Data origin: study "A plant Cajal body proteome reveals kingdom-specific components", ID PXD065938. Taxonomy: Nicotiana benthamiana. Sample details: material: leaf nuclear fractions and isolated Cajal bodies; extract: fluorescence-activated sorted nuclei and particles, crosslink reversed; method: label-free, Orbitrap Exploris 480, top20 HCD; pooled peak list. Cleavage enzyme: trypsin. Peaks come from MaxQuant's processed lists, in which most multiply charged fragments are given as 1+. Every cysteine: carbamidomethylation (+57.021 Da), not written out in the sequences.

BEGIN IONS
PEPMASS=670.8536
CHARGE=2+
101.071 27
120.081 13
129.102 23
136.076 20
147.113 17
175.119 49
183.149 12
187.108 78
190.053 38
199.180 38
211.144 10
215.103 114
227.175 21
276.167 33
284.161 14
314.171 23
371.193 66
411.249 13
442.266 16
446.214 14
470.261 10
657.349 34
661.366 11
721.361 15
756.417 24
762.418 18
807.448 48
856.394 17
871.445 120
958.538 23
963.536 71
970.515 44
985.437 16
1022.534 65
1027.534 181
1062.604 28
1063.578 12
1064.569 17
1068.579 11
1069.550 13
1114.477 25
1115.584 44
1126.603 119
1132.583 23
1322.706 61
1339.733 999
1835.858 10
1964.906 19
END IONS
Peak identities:
- 175.12: y1+
- 411.25: y3+
- 657.35: y5+
- 756.42: y6+
- 871.45: y7+
- 970.52: y8+
- 1027.53: y9+
- 1126.60: y10+
- 215.10: b2+
- 314.17: b3+
- 371.19: b4+
- 470.26: b5+
- 807.45: y7-CH4SO+
- 963.54: y9-CH4SO+
- 1062.60: y10-CH4SO+
- 187.11: a2+
- 442.27: a5+
Top candidate: DVVGVDVVM(ox)HVR
Certainty: 99%
Modified residues: oxidation on M9
Error: +0.6 ppm
Share of listed intensity explained: 38%
Backbone bonds with an ion: 8 of 11
Measured neutral mass: 1339.693 Da
Residues whose order the peaks leave open: D1-V2, V8-M9, H10-V11